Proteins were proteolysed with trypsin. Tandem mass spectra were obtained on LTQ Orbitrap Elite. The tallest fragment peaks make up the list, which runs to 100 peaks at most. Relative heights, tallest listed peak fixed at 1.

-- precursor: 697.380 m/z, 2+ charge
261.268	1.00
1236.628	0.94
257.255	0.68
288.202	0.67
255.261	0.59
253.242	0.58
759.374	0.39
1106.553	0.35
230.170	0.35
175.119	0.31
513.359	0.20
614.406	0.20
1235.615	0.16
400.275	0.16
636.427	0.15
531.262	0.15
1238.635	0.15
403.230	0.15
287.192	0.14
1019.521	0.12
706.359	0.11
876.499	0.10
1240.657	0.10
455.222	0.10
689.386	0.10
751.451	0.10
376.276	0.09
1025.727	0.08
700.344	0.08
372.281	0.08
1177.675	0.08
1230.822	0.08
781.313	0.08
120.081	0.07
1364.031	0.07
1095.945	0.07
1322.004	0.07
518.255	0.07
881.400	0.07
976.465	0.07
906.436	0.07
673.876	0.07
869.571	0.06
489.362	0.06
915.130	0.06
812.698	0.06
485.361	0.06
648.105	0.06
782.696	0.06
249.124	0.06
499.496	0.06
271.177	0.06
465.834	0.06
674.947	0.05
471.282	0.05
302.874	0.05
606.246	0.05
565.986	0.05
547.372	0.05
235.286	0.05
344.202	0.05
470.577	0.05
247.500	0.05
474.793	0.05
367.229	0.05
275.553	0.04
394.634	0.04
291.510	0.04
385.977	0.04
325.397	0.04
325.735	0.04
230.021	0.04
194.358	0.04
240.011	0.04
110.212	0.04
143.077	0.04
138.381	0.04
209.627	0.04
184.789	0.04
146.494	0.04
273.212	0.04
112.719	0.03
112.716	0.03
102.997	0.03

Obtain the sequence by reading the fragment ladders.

Converting the precursor at m/z 697.380 (2+) to neutral mass gives 1392.745 Da.

y ladder, starting at 19.018 for water plus a proton, read from the C-terminus:
y1 175.119: +156.101 = R
y2 288.202: +113.083 = L/I
y3 403.230: +115.028 = D
y4 518.255: +115.025 = D
y(n) 881.400: +363.145 = a gap (residues unknown)
Between the last y ion and the whole peptide (MH+): 512.35 = a gap (residues unknown)

Take a proton (1.007) as the start and read the b series from the N-terminus:
b1 287.192: +286.185 = G with the terminal +229.16
b2 400.275: +113.083 = L/I
b3 513.359: +113.084 = L/I
b4 614.406: +101.047 = T
b6 876.499: +262.093 = a gap that could be D + F, or M + M
b8 1106.553: +230.054 = maybe D + D
The last b ion falls 269.19 short of MH+ minus water, which corresponds to a gap that could be L/I + R

Result: [TMT6plex]-GLLT[262.093 Da]DDLR, incomplete where a mass is shown. I and L are not distinguished.

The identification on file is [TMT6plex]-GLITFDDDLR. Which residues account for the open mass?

- FD: calculated 262.095, observed 262.093
Calculated mass 1392.745 Da; observed 1392.745 Da.

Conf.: 0.99
Peaks accounted for:
Imm-F 120.081
y1 175.119
whole tag 230.170
y2-NH3 271.177
b1 287.192
y2 288.202
a2 372.281
b2 400.275
y3 403.230
a3 485.361
b3 513.359
y4 518.255
b4 614.406
b6 876.499
y7 881.400
y8-H2O 976.465
b8 1106.553
Probably mixed in: [TMT6plex]-DADLDFLK[TMT6plex] (2+, m/z 697.90): y1 376.276, y2 489.362, b3 531.262, y3 636.427, y4 751.451, b5 759.374, b6 906.436, b7 1019.521